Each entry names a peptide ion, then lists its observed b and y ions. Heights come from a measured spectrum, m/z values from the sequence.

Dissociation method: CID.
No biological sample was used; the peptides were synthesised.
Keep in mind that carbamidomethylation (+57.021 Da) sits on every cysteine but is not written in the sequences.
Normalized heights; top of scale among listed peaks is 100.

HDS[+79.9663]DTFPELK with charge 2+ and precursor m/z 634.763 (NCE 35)
253.093, 18 b2; 260.197, 42 y2;
318.587, 1 b5++; 389.239, 6 y3;
420.091, 3 b3; 440.647, 3 b7++;
486.292, 100 y4; 505.169, 2 b8++;
535.118, 19 b4; 561.711, 8 b9++;
566.234, 6 y9++; 734.408, 30 y6;
783.234, 20 b6; 849.435, 15 y7;
880.287, 2 b7; 1009.330, 45 b8;
1016.434, 11 y8; 1122.414, 8 b9;
1131.461, 7 y9

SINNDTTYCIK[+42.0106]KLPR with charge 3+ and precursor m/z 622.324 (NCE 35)
201.123, 3 b2; 478.789, 1 y7++;
544.236, 2 b5; 560.321, 2 y8++;
610.845, 9 y9++; 661.368, 7 y10++;
718.882, 7 y11++; 775.903, 11 y12++;
832.925, 100 y13++

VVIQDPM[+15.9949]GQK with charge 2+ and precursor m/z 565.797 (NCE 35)
199.144, 14 b2; 312.228, 8 b3;
332.193, 3 y3; 410.187, 3 y7++;
440.287, 10 b4; 466.729, 100 y8++;
516.263, 6 y9++; 555.314, 14 b5;
576.281, 22 y5; 691.308, 35 y6;
799.402, 2 b7; 819.367, 29 y7;
932.451, 32 y8; 984.482, 4 b9

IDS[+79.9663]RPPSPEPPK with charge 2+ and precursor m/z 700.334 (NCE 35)
244.166, 8 y2; 341.218, 86 y3;
396.117, 2 b3; 502.780, 25 y9++;
530.229, 1 b9++; 552.218, 16 b4;
567.314, 14 y5; 578.755, 3 b10++;
586.279, 100 y10++; 627.282, 2 b11++;
643.792, 4 y11++; 649.271, 2 b5;
654.346, 4 y6; 833.355, 5 b7;
848.451, 34 y8; 1004.552, 3 y9;
1059.451, 51 b9; 1156.503, 3 b10